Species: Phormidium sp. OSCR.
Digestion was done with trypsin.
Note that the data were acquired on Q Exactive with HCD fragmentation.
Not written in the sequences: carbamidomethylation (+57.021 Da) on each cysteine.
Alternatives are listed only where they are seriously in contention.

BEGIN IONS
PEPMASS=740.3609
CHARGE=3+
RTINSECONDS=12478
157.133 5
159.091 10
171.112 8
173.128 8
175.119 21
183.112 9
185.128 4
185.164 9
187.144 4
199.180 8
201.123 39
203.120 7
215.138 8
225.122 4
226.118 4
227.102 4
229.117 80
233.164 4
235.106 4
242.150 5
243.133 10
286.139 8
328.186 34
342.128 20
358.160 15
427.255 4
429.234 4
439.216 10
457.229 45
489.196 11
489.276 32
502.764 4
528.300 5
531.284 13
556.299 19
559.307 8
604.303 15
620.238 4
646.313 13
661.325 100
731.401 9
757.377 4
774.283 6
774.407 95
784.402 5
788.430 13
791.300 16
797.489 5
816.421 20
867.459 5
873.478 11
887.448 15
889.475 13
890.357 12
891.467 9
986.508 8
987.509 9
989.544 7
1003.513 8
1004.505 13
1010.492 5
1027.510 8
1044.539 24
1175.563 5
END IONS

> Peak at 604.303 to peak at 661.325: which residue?
The gap equals 57.022 and corresponds to glycine (G), which has a residue mass of 57.021.

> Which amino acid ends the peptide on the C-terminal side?
Arginine (R).

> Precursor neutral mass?
That works out to 2218.061 Da: (m/z − 1.00728) × 3.

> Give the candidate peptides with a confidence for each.
1. VEVEVPEDFMGNVIGDLNSR (99%)

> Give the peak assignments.
ion	m/z
int IG	171.11
y1	175.12
a2	201.12
int PE	227.10
b2	229.12
int IGD	286.14
b3	328.19
int PED	342.13
int EVE	358.16
a4	429.23
b4-H2O	439.22
b4	457.23
int PEDF	489.20
y4	489.28
a5	528.30
b5	556.30
y5	604.30
int PEDFM	620.24
y6	661.33
y7-NH3	757.38
y7	774.41
y8	873.48
y10-NH3	1027.51
y10	1044.54